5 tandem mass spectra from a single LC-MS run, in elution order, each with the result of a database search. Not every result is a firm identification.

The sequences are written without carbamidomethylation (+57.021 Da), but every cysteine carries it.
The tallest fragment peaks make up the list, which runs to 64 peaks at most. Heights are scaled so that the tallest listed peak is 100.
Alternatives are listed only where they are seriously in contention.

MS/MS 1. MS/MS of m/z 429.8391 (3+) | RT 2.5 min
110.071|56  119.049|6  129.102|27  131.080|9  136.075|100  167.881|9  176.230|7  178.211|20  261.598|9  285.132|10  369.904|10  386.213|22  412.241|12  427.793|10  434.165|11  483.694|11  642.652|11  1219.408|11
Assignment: unknown
Measured neutral mass: 1286.495 Da

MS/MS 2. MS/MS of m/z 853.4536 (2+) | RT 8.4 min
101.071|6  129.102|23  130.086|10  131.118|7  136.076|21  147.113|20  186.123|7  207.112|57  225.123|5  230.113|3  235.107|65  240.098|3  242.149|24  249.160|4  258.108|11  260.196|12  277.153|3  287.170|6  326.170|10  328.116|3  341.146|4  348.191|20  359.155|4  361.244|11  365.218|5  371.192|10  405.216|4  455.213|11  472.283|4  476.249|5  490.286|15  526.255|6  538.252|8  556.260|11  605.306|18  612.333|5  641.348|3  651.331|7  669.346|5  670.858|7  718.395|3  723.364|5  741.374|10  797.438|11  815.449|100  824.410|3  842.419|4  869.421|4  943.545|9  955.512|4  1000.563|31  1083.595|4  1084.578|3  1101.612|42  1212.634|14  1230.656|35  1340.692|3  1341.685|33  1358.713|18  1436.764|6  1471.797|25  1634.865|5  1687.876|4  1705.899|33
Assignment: no confident match
Measured neutral mass: 1704.893 Da

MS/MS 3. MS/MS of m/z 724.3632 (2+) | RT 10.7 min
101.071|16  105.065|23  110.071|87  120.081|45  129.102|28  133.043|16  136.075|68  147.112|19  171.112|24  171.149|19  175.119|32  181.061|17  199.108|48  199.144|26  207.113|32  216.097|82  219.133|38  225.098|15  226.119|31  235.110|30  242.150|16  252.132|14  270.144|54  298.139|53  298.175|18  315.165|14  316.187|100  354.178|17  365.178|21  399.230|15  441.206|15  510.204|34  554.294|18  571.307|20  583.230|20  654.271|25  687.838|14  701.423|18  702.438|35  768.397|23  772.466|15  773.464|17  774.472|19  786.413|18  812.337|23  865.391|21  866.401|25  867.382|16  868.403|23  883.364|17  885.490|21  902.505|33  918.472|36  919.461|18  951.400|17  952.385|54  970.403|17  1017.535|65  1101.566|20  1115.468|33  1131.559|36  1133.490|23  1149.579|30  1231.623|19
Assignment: no confident match
Measured neutral mass: 1446.712 Da

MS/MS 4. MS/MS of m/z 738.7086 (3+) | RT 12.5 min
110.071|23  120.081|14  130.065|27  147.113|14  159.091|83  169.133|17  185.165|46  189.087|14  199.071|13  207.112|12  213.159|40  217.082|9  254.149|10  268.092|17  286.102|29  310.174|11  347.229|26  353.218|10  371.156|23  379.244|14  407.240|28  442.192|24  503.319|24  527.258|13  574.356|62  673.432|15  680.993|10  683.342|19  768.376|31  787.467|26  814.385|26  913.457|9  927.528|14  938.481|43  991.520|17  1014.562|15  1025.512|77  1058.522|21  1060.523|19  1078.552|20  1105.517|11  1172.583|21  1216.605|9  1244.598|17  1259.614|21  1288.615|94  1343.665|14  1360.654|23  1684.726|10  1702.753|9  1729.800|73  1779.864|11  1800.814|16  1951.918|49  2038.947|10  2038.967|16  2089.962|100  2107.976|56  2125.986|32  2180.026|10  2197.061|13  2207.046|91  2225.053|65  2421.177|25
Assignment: no confident match
Measured neutral mass: 2213.104 Da
A peptide near this m/z would explain some peaks: LGVHPLSCHGWVLGEHGDSSVPVWSGM(+15.99)NVAGVSLK [z=5] - y1 147.113, y3 347.229, b4 407.240, y5 503.319, y6 574.356, y8 787.467, y10 991.520, b10 1058.522, y11 1078.552, b11 1244.598, b12 1343.665, b16 1779.864, b18 1951.918, b19 2038.947, b20 2125.986, b21 2225.053, b23 2421.177

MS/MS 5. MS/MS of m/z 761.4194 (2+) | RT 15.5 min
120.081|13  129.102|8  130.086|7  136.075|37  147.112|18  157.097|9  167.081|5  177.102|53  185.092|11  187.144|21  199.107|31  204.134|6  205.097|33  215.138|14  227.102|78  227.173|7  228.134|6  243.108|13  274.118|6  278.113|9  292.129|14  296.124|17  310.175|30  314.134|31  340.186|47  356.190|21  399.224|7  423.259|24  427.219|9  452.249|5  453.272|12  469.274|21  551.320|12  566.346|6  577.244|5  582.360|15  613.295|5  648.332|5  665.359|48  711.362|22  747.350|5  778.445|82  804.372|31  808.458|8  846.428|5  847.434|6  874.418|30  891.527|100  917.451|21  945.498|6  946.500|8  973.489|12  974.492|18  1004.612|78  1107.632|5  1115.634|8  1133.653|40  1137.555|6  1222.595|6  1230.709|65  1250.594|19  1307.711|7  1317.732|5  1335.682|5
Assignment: no peptide assigned
Measured neutral mass: 1520.824 Da

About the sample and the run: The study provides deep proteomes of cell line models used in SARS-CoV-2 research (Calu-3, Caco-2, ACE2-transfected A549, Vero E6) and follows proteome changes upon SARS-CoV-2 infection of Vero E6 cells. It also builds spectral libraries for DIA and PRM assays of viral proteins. Experimental condition: material: cells. Proteins were digested with trypsin. Spectrometer: Orbitrap Fusion Lumos.